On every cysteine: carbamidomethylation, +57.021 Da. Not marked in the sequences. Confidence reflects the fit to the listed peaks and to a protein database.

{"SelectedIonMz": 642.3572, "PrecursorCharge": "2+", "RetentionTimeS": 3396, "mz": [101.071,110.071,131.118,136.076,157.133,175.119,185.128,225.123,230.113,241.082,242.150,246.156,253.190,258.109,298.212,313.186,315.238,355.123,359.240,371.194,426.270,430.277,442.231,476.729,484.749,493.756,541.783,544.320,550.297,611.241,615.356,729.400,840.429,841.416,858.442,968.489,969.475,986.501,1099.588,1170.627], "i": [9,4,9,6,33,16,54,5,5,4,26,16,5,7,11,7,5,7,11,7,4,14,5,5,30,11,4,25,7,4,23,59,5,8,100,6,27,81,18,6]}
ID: LAIQENANALAR (0.99)
PTMs: none; Calculated monoisotopic mass: 1282.6993 Da; Error: +0.4 ppm; Matched intensity: 92%; Bond coverage: 11 of 11; Protein match: Fructose-bisphosphate aldolase B (ALDOB, P05062); Location: 162-173; Taxon: Homo sapiens; Stretches of unproven order: none
What each peak is: 101.071 -> Q immonium | 157.133 -> a2 | 175.119 -> y1 | 185.128 -> b2 | 230.113 -> internal QE-CO | 242.150 -> internal IQ | 246.156 -> y2 | 258.109 -> internal QE | 298.212 -> b3 | 313.186 -> internal AIQ | 359.240 -> y3 | 371.194 -> internal IQE | 426.270 -> b4 | 430.277 -> y4 | 442.231 -> internal AIQE | 484.749 -> y9-H2O++ | 493.756 -> y9++ | 541.783 -> y10-NH3++ | 544.320 -> y5 | 550.297 -> y10++ | 615.356 -> y6 | 729.400 -> y7 | 840.429 -> y8-H2O | 841.416 -> y8-NH3 | 858.442 -> y8 | 968.489 -> y9-H2O | 969.475 -> y9-NH3 | 986.501 -> y9 | 1099.588 -> y10 | 1170.627 -> y11

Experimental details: The analysed material came from Homo sapiens. Peptide fragmentation: HCD.